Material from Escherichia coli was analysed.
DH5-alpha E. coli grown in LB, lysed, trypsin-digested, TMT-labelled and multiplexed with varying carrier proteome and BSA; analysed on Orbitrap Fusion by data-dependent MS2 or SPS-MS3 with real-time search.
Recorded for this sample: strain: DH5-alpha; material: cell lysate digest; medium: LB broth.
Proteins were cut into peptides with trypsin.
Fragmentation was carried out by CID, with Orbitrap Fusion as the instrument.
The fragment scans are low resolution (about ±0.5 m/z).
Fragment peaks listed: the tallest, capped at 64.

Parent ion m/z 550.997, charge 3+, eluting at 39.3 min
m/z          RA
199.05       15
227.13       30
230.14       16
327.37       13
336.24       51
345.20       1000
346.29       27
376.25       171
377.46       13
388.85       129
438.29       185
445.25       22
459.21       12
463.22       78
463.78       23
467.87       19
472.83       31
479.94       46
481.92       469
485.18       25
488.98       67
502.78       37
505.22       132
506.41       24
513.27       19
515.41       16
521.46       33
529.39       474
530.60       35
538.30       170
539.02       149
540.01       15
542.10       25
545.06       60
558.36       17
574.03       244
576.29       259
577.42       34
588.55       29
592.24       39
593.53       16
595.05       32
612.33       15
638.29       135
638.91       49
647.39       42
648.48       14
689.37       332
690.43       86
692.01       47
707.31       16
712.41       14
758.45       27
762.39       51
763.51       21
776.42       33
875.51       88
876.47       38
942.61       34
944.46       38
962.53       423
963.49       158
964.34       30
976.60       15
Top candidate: [TMT6plex]-QQLLYTVAEK[TMT6plex]
Estimated confidence: 0.90
Formula: C70[13C]8H129N15[15N]2O21
Theoretical neutral mass: 1649.9758 Da
Explained intensity: 38%
Bond coverage: 6 of 9
Protein's organism: Escherichia coli
Precursor neutral mass: 1649.969 Da
Fragment assignments:
m/z 529.39: b7-18(2+)
m/z 576.29: y3
m/z 574.03: b8(2+)
m/z 438.29: b5(2+)
m/z 376.25: y1
m/z 538.30: b7(2+)
m/z 638.29: b9(2+)
m/z 505.22: y2
m/z 388.85: y5(2+)
m/z 875.51: b5
m/z 488.98: b6(2+)
m/z 647.39: y9(2+)
m/z 876.47: b5+i
m/z 577.42: y3+i
m/z 776.42: y5
m/z 758.45: y5-18
m/z 506.41: y2+i